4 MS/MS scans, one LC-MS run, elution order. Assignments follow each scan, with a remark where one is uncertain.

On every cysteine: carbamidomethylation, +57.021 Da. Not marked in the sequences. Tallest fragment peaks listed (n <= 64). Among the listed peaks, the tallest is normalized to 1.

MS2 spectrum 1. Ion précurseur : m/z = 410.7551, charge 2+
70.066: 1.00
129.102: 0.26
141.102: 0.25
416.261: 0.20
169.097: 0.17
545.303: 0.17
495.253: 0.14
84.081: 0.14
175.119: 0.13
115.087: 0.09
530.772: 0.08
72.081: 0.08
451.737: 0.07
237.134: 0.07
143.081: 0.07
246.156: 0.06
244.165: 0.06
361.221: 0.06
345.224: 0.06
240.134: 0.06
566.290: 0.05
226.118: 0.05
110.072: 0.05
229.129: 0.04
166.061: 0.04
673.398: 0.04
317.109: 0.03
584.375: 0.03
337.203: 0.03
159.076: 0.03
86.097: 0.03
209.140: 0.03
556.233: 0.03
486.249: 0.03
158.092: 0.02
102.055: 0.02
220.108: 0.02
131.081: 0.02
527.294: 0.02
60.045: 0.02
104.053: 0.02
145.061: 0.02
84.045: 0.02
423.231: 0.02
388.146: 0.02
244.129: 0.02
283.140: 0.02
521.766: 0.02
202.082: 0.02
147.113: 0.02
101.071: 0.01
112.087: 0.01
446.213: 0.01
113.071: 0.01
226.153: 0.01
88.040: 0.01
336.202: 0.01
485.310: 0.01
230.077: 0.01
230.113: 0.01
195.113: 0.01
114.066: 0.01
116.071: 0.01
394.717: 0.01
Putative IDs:
#1 VHVIQPK (prob. 60%)
#2 another sequence or form (prob. 40%)
Neutral mass: 819.496 Da
Ion assignments:
ion	m/z
P immonium	70.066
y1-H2O	129.102
K-NH3 immonium	84.081
V immonium	72.081
b2	237.134
y2	244.165
y6 2+	361.221
H immonium	110.072
y5	584.375
L/I immonium	86.097
a2	209.140
Q-NH3 immonium	84.045
y1	147.113
Q immonium	101.071
y2-H2O	226.153
b3	336.202
y4	485.310

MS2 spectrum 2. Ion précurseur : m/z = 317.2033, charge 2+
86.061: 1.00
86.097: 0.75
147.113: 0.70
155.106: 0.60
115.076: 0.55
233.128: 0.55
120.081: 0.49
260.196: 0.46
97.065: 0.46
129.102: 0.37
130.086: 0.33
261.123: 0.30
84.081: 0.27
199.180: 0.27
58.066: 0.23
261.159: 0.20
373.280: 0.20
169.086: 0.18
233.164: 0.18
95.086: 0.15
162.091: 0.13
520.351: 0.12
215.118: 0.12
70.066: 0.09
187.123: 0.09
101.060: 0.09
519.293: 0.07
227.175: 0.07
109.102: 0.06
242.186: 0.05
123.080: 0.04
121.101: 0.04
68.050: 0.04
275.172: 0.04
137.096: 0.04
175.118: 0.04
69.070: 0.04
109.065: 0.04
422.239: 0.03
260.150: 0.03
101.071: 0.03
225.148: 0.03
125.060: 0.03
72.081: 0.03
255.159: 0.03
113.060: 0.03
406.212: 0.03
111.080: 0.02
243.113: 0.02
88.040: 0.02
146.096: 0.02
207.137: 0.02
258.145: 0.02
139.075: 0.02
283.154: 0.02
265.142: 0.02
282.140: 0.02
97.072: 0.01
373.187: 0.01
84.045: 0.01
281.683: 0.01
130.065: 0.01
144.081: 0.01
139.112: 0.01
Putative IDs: unidentified
Neutral mass: 632.392 Da

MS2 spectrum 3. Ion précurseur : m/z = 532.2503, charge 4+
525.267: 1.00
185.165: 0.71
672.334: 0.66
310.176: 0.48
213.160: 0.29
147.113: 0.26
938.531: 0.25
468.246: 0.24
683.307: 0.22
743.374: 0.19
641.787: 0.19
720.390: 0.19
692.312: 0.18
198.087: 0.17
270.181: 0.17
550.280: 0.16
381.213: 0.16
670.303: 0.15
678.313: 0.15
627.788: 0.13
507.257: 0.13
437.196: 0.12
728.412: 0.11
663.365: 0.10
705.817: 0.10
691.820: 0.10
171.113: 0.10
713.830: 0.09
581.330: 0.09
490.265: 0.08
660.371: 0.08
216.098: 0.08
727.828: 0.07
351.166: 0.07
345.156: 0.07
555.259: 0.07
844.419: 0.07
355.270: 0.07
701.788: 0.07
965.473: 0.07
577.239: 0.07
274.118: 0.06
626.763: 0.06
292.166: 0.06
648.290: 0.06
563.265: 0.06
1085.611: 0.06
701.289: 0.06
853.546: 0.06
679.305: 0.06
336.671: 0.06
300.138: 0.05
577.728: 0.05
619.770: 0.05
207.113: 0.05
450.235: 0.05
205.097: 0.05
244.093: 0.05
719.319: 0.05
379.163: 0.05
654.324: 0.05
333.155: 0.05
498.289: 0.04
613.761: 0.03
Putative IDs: no reliable match
Neutral mass: 2124.972 Da

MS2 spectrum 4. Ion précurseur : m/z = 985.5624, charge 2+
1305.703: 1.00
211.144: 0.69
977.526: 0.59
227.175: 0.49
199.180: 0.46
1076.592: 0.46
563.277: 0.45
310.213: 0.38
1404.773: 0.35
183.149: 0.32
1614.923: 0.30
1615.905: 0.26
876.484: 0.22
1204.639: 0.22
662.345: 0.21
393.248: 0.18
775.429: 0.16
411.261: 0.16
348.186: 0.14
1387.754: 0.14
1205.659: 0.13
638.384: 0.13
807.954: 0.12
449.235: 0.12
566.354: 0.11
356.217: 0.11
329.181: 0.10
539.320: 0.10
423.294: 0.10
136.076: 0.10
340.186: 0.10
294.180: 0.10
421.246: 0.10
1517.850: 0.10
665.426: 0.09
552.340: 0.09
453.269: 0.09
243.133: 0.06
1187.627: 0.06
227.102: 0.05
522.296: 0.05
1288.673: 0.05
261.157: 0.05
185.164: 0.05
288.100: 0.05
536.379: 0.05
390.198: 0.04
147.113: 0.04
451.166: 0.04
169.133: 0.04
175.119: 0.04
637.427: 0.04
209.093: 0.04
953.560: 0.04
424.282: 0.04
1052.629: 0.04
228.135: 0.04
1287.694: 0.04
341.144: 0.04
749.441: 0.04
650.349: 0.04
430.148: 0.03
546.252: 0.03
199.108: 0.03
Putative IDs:
#1 LLEPLVTQVTTLVNTSNK (prob. 95%)
#2 LLEPLVTQVTTLVNTNSK (prob. 5%)
More than one peptide fits the precursor and some of the fragments.
Mods: none
Calculated mass: 1969.1096 Da
Cleavages seen: 16 of 17
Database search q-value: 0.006
Neutral mass: 1969.110 Da
Order not shown by the fragments: none
Ion assignments (best match):
ion	m/z
y12	1305.703
PL internal	211.144
y9	977.526
b2	227.175
a2	199.180
y10	1076.592
y5	563.277
PLV internal	310.213
y13	1404.773
PL-CO internal	183.149
y8	876.484
y11	1204.639
y6	662.345
y7	775.429
PLVT internal	411.261
y3	348.186
PLVTQV internal	638.384
y15 2+	807.954
y4	449.235
b5	566.354
b3	356.217
VTQ internal	329.181
PLVTQ internal	539.320
LEP internal	340.186
y14	1517.850
b6	665.426
b4	453.269
LE internal	243.133
y11-NH3	1187.627
EP internal	227.102
y12-NH3	1288.673
y2	261.157
y1	147.113
a6	637.427
EP-H2O internal	209.093
QV internal	228.135
y12-H2O	1287.694
y5-NH3	546.252
EP-CO internal	199.108

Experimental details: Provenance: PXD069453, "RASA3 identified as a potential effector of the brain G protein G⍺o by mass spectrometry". The sample was prepared from Mus musculus. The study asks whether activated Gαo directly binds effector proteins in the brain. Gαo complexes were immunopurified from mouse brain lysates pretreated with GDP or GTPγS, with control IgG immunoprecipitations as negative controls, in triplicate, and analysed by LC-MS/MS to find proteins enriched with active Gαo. Recorded for this sample: material: whole brain lysate immunoprecipitate; treatment: control IgG IP; extract: gel plug in-gel tryptic digest. Digestion enzyme: trypsin. The peptides were measured on Q Exactive Plus.